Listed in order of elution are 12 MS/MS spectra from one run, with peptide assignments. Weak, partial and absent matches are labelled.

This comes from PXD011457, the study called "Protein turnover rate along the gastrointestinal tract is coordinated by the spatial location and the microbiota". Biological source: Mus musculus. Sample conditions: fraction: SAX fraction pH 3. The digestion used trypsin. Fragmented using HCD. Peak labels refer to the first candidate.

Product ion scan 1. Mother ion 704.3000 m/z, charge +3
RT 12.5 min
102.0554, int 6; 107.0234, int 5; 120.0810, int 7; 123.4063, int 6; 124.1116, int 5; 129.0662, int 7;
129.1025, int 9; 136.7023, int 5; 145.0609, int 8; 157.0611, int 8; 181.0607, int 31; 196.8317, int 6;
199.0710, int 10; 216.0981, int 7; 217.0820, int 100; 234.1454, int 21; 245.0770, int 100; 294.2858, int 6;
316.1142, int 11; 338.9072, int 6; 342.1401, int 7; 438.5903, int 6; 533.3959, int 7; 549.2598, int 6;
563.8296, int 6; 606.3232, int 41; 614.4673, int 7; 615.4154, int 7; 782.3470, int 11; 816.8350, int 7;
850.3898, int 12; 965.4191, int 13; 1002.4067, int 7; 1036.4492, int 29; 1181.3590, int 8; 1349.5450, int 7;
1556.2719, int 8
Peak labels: 234.1454 y2; 606.3232 y5; 850.3898 y7; 965.4191 y8; 1036.4492 y9; 782.3470 y15++; 245.0770 b2; 316.1142 b3; 129.1025 y1-H2O; 217.0820 a2; 129.0662 int(AG); 145.0609 int(GS); 216.0981 int(AGS); 102.0554 Imm-E
Proposed peptides:
1) DEAGSSGAGDNLADEDTRDSK with an M+1 precursor - highly likely, 90%
Explained intensity: 68%
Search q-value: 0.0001
Protein match: Protein FAM83H (Fam83h, Q148V8)
Protein positions: 1173-1193

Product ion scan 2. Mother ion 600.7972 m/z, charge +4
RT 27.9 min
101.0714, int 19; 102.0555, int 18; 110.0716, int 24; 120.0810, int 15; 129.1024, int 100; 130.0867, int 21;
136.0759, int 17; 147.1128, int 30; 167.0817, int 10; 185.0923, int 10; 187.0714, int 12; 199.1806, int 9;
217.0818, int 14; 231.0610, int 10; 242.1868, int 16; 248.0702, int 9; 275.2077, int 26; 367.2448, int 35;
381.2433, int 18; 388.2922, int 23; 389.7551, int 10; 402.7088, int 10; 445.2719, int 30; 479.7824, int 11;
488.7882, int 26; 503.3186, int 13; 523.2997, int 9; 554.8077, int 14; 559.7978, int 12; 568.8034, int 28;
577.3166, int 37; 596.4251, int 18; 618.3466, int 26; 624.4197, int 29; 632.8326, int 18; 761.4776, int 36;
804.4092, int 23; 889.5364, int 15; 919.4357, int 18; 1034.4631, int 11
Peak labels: 147.1128 y1; 275.2077 y2; 388.2922 y3; 503.3186 y4; 618.3466 y5; 804.4092 y7; 402.7088 y7++; 919.4357 y8; 1034.4631 y9; 624.4197 b5; 761.4776 b6; 381.2433 b6++; 889.5364 b7; 445.2719 b7++; 488.7882 b8++; 568.8034 b9++; 632.8326 b10++; 129.1024 y1-H2O; 130.0867 y1-NH3; 479.7824 b8-H2O++; 559.7978 b9-H2O++; 199.1806 a2; 596.4251 a5; 187.0714 int(GE); 217.0818 int(TD); 231.0610 int(DD); 242.1868 int(LK); 248.0702 int(SC[Carbamidomethyl]); 101.0714 Imm-Q; 102.0555 Imm-E; 110.0716 Imm-H
Proposed peptides:
1) ILRQLHQSC[Carbamidomethyl]QTDDGEDDLKK with an M+1 precursor - almost certain, 99%
Explained intensity: 81%
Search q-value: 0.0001
Protein match: COP9 signalosome complex subunit 2 (Cops2, P61202)
Protein positions: 171-190

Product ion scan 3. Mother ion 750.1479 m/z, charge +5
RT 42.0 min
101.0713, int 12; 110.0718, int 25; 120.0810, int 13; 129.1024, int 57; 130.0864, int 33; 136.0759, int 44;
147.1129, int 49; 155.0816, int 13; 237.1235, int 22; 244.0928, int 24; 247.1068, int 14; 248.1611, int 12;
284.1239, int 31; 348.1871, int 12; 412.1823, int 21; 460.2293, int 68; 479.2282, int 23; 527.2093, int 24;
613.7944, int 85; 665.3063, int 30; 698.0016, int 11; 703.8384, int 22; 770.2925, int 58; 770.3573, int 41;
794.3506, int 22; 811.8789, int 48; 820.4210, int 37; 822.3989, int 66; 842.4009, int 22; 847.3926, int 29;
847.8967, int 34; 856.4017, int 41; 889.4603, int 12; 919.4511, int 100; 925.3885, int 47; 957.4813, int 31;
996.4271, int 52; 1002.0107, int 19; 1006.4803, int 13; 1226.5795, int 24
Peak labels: 147.1129 y1; 822.3989 y7; 919.4511 y8; 460.2293 y8++; 1006.4803 y9; 820.4210 b6; 957.4813 b7; 1226.5795 b10; 613.7944 b10++; 770.3573 b13++; 856.4017 b15++; 129.1024 y1-H2O; 130.0864 y1-NH3; 703.8384 b12-H2O++; 811.8789 b14-H2O++; 847.3926 b15-H2O++; 155.0816 int(GP); 244.0928 int(QD); 284.1239 int(PGE); 412.1823 int(PGEQ); 527.2093 int(PGEQD); 101.0713 Imm-Q; 110.0718 Imm-H; 120.0810 Imm-F; 847.8967 b15-H2O++ isotope
Proposed peptides:
1) LHREFHHGPDPTDTAPGEQDQDVASSPPESSFQK with an M+3 precursor - highly likely, 90%
Explained intensity: 70%
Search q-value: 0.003
Protein match: Endoplasmic reticulum resident protein 44 (Erp44, Q9D1Q6)
Protein positions: 356-389

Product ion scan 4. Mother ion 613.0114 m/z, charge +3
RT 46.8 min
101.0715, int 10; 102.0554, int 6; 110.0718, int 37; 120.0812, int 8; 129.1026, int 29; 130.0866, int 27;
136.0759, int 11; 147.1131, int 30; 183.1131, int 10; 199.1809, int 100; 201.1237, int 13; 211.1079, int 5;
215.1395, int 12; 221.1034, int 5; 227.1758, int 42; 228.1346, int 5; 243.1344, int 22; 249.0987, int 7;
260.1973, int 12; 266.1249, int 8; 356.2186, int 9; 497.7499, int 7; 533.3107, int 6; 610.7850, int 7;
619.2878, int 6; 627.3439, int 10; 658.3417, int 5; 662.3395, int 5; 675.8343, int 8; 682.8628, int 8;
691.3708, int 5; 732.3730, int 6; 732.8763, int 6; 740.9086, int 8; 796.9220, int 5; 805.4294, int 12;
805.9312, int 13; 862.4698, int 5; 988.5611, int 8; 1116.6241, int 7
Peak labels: 147.1131 y1; 260.1973 y2; 533.3107 y4; 988.5611 y8; 1116.6241 y9; 627.3439 y10++; 691.3708 y11++; 740.9086 y12++; 805.4294 y13++; 227.1758 b2; 356.2186 b3; 732.3730 b12++; 129.1026 y1-H2O; 130.0866 y1-NH3; 682.8628 y11-NH3++; 796.9220 y13-NH3++; 199.1809 a2; 215.1395 int(LE-CO); 228.1346 int(VQ); 243.1344 int(LE); 266.1249 int(QH); 101.0715 Imm-Q; 102.0554 Imm-E; 110.0718 Imm-H; 732.8763 b12++ isotope; 805.9312 y13++ isotope
Proposed peptides:
1) LLEVQHQALRDC[Carbamidomethyl]LIK with an M+1 precursor - almost certain, 99%
Explained intensity: 81%
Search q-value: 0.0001
Protein match: Unconventional myosin-VIIb (Myo7b, Q99MZ6)
Protein positions: 358-372

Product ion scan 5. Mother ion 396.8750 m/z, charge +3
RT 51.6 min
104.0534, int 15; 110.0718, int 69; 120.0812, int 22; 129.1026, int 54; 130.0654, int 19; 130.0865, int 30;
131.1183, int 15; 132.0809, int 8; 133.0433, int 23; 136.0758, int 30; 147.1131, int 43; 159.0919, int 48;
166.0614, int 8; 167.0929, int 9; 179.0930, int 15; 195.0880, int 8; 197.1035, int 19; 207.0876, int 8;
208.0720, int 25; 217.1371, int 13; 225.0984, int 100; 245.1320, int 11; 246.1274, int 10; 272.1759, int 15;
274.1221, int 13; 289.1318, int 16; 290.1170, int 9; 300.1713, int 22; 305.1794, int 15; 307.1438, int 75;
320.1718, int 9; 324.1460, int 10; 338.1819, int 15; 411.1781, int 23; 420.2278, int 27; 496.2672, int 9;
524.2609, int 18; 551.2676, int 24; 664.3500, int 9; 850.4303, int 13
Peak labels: 147.1131 y1; 307.1438 y2; 420.2278 y3; 551.2676 y4; 664.3500 y5; 850.4303 y6; 338.1819 b3; 524.2609 b4; 129.1026 y1-H2O; 130.0865 y1-NH3; 289.1318 y2-H2O; 290.1170 y2-NH3; 320.1718 b3-H2O; 496.2672 a4; 197.1035 int(SH-CO); 207.0876 int(SH-H2O); 217.1371 int(LM-CO); 225.0984 int(SH); 245.1320 int(LM); 246.1274 int(LC[Carbamidomethyl]-CO); 272.1759 int(WL-CO); 274.1221 int(LC[Carbamidomethyl]); 300.1713 int(WL); 324.1460 int(HW); 411.1781 int(SHW); 104.0534 Imm-M; 110.0718 Imm-H; 133.0433 Imm-C(cam); 159.0919 Imm-W
Proposed peptides:
1) LSHWLMLC[Carbamidomethyl]K with an M+1 precursor - almost certain, 99%
Explained intensity: 81%
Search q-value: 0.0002
Protein match: HEAT repeat-containing protein 5B (Heatr5b, Q8C547)
Protein positions: 1185-1193

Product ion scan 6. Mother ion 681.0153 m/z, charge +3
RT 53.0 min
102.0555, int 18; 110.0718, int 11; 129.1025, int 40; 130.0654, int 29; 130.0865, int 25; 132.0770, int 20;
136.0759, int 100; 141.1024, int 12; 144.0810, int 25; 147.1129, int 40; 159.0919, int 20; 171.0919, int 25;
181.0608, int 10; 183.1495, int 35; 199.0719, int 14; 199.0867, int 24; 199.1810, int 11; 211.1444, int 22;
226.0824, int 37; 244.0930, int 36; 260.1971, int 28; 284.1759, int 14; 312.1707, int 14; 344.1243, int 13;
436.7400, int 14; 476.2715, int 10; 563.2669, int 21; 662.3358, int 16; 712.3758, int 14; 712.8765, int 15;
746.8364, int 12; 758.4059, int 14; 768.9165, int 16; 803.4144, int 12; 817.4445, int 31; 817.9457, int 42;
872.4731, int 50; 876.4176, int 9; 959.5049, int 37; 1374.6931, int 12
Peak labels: 147.1129 y1; 260.1971 y2; 476.2715 y4; 803.4144 y7; 712.3758 y12++; 768.9165 y13++; 817.4445 y14++; 244.0930 b2; 129.1025 y1-H2O; 130.0865 y1-NH3; 226.0824 b2-H2O; 876.4176 b7-NH3; 102.0555 a1; 136.0759 Imm-Y; 712.8765 y12++ isotope; 817.9457 y14++ isotope
Proposed peptides:
1) ENYPLYIRSTPTESELK with an M+1 precursor - almost certain, 99%
Explained intensity: 50%
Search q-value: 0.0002
Protein match: Trafficking protein particle complex subunit 2-like protein (Trappc2l, Q9JME7)
Protein positions: 11-27

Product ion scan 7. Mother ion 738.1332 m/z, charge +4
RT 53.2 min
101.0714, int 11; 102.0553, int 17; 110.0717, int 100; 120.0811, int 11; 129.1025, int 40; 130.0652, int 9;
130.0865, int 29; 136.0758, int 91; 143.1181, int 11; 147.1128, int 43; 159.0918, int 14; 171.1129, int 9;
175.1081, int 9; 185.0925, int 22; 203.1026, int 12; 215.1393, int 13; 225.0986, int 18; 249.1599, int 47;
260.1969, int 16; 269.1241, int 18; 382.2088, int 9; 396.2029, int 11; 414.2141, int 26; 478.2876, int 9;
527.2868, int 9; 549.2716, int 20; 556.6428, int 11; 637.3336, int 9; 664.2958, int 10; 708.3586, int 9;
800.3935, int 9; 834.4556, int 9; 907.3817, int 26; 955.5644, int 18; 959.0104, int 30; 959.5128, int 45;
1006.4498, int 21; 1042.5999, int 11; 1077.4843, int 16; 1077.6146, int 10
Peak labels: 147.1128 y1; 260.1969 y2; 549.2716 y4; 664.2958 y5; 907.3817 y7; 1006.4498 y8; 1077.4843 y9; 414.2141 b3; 129.1025 y1-H2O; 130.0865 y1-NH3; 396.2029 b3-H2O; 249.1599 a2; 143.1181 int(GI-CO); 171.1129 int(GI); 225.0986 int(HS); 269.1241 int(PGN); 382.2088 int(PGNL); 102.0553 Imm-E; 110.0717 Imm-H; 136.0758 Imm-Y
Proposed peptides:
1) YIHSAGIVHRDLKPGNLAVNEDC[Carbamidomethyl]ELK with an M+1 precursor - highly likely, 90%
Explained intensity: 67%
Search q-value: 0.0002
Protein match: Mitogen-activated protein kinase 13 (Mapk13, Q9Z1B7)
Protein positions: 140-165

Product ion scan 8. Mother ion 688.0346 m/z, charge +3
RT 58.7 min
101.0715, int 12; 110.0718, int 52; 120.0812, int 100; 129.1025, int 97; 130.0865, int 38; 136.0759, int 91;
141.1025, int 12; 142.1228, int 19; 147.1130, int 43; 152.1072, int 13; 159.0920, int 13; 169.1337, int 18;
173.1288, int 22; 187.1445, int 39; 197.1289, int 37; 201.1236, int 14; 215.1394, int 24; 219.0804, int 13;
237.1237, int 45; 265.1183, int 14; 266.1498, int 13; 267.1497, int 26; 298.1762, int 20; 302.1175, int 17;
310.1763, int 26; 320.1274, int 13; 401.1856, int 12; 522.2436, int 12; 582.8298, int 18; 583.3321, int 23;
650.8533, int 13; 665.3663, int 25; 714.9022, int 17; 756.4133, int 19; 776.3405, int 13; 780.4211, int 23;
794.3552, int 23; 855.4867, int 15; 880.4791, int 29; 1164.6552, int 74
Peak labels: 147.1130 y1; 310.1763 y2; 665.3663 y5; 1164.6552 y9; 582.8298 y9++; 756.4133 y12++; 215.1394 b2; 129.1025 y1-H2O; 130.0865 y1-NH3; 197.1289 b2-H2O; 298.1762 b3-H2O; 187.1445 a2; 173.1288 int(TV-CO); 201.1236 int(TV); 219.0804 int(AM[Oxidation]); 237.1237 int(TY-CO); 265.1183 int(TY); 302.1175 int(AM[Oxidation]T-H2O); 320.1274 int(AM[Oxidation]T); 101.0715 Imm-Q; 120.0812 Imm-F; 136.0759 Imm-Y; 583.3321 y9++ isotope
Proposed peptides:
1) LTTYAM[Oxidation]TVPFVRQQVYK with an M+1 precursor - highly likely, 90%
Explained intensity: 72%
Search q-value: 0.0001
Protein match: Trifunctional enzyme subunit alpha, mitochondrial (Hadha, Q8BMS1)
Protein positions: 268-284

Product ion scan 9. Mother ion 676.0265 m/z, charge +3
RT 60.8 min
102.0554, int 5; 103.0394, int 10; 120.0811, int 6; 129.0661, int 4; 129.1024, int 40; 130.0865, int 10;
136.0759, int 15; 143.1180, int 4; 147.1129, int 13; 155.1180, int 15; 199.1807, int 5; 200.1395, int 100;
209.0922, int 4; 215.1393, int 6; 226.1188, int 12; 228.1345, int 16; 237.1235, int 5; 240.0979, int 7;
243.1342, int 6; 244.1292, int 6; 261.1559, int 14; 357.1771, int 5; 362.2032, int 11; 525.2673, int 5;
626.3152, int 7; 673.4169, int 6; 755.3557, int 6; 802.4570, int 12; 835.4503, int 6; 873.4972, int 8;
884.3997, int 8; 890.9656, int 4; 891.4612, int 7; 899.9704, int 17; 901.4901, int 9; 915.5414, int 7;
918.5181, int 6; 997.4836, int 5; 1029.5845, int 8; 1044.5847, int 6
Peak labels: 147.1129 y1; 261.1559 y2; 362.2032 y3; 525.2673 y4; 626.3152 y5; 755.3557 y6; 884.3997 y7; 997.4836 y8; 835.4503 y14++; 899.9704 y15++; 228.1345 b2; 357.1771 b3; 901.4901 b8; 1029.5845 b9; 129.1024 y1-H2O; 130.0865 y1-NH3; 244.1292 y2-NH3; 890.9656 y15-H2O++; 891.4612 y15-NH3++; 200.1395 a2; 873.4972 a8; 215.1393 int(LE-CO); 243.1342 int(LE); 102.0554 Imm-E; 120.0811 Imm-F; 136.0759 Imm-Y
Proposed peptides:
1) [Carbamidomethyl]-GLEAFRGLKLEETYTNK - more likely than not, 70%
2) another sequence or form - less likely, 30%

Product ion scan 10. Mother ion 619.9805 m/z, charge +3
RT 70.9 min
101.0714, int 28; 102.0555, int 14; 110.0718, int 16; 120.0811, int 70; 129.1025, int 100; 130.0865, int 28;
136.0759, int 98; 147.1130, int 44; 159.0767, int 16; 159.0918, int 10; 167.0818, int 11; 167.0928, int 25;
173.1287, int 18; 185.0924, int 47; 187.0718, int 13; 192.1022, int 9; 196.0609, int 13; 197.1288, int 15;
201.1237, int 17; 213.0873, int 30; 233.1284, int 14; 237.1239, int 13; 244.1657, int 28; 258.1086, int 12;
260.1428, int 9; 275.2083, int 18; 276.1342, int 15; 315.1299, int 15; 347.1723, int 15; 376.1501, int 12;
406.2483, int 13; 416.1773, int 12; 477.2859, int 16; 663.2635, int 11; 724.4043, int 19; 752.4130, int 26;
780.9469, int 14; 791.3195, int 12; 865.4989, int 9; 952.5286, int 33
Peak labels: 147.1130 y1; 275.2083 y2; 406.2483 y3; 477.2859 y4; 752.4130 y6; 865.4989 y7; 952.5286 y8; 213.0873 b2; 376.1501 b3; 663.2635 b6; 791.3195 b7; 129.1025 y1-H2O; 130.0865 y1-NH3; 185.0924 a2; 159.0767 int(TG); 173.1287 int(IS-CO); 187.0718 int(GE); 201.1237 int(IS); 258.1086 int(EQ); 260.1428 int(MK); 276.1342 int(FQ); 315.1299 int(GEQ); 347.1723 int(FQA); 416.1773 int(TGEQ); 101.0714 Imm-Q; 102.0555 Imm-E; 120.0811 Imm-F; 136.0759 Imm-Y
Proposed peptides:
1) DPYTGEQISLFQAMKK with an M+2 precursor - almost certain, 98%
Explained intensity: 80%
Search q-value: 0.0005
Protein match: Plectin (Plec, Q9QXS1)
Protein positions: 2923-2938

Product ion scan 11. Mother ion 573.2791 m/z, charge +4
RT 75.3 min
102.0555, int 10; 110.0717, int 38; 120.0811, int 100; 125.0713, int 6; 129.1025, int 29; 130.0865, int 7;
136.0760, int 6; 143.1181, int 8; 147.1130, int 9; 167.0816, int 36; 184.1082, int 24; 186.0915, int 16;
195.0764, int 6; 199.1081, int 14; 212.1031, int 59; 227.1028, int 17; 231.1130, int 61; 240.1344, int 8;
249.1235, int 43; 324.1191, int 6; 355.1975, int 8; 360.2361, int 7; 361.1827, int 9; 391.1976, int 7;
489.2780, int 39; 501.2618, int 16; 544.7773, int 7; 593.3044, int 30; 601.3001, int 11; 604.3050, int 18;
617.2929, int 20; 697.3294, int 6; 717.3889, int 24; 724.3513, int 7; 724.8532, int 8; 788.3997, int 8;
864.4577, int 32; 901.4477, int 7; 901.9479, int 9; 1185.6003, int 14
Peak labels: 147.1130 y1; 360.2361 y3; 489.2780 y4; 604.3050 y5; 717.3889 y6; 864.4577 y7; 501.2618 y8++; 544.7773 y9++; 1185.6003 y10; 593.3044 y10++; 724.3513 y12++; 788.3997 y13++; 901.4477 y15++; 601.3001 y15+++; 129.1025 y1-H2O; 130.0865 y1-NH3; 102.0555 a1; 249.1235 a2; 184.1082 int(PN-CO); 199.1081 int(PE-CO); 212.1031 int(PN); 227.1028 int(PE); 355.1975 int(PEK); 391.1976 int(KFD); 617.2929 int(PEKFD); 697.3294 int(PSHFLD); 110.0717 Imm-H; 120.0811 Imm-F; 724.8532 y12++ isotope; 901.9479 y15++ isotope
Proposed peptides:
1) EFPNPEKFDPSHFLDERGK with an M+1 precursor - almost certain, 98%
Explained intensity: 79%
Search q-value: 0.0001
Protein match: unspecific monooxygenase (Cyp2c65, Q148B1)
Protein positions: 400-418

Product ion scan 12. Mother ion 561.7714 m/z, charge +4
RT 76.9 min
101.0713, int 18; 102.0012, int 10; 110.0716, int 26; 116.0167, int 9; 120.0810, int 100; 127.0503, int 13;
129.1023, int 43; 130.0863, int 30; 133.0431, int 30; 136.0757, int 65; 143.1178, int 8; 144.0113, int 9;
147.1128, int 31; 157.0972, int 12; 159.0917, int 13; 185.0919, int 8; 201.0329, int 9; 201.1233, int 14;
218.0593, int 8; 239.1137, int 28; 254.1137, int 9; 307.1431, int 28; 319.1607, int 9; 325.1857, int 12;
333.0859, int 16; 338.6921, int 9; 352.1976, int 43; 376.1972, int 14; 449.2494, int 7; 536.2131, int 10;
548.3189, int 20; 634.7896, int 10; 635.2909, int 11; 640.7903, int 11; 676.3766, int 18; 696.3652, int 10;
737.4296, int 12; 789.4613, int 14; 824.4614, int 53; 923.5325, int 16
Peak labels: 147.1128 y1; 737.4296 y6; 824.4614 y7; 923.5325 y8; 218.0593 b2; 333.0859 b3; 129.1023 y1-H2O; 130.0863 y1-NH3; 133.0431 a1; 110.0716 Imm-H; 120.0810 Imm-F
Proposed peptides:
1) C[Carbamidomethyl]GDLC[Carbamidomethyl]THVETFVSSTRFVK with an M+1 precursor - highly likely, 90%
Explained intensity: 45%
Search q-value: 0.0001
Protein match: ATP-dependent clpX-like chaperone, mitochondrial (Clpx, Q9JHS4)
Protein positions: 109-127